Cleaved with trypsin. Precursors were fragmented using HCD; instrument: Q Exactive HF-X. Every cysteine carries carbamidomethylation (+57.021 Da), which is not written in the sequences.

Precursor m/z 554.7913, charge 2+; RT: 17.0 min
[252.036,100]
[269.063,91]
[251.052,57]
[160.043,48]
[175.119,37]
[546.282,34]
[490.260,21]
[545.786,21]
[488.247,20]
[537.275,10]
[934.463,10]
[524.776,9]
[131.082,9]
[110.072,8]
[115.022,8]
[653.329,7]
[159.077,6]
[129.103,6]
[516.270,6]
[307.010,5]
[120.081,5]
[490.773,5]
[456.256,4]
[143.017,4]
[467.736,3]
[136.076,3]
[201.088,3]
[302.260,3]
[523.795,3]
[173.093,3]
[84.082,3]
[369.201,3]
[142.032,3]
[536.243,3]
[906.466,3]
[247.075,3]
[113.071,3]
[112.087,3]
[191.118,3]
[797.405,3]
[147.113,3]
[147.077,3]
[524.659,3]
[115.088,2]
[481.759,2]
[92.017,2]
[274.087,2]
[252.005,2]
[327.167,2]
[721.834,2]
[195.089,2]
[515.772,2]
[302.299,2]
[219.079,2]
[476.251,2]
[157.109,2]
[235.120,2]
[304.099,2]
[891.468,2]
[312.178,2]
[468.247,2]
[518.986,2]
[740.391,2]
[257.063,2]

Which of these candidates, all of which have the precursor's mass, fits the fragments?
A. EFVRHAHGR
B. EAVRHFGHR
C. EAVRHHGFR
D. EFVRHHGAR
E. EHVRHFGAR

Answer: B (EAVRHFGHR). Matched ions (b and y): 5 for A, 12 for B, 8 for C, 3 for D and 3 for E.

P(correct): 99%
Peak assignments: immonium H (110.072); immonium R-NH3 (112.087); immonium F (120.081); y1-H2O (157.109); a2 (173.093); y1 (175.119); b2 (201.088); y2 (312.178); y5 2+ (327.167); y3 (369.201); b4 (456.256); b8 2+ (467.736); y8-NH3 2+ (481.759); y4 (516.270); p-H2O 2+ (545.786); p-NH3 2+ (546.282); y5 (653.329); b6 (740.391); b7 (797.405); y7-NH3 (891.468); a8 (906.466); b8 (934.463)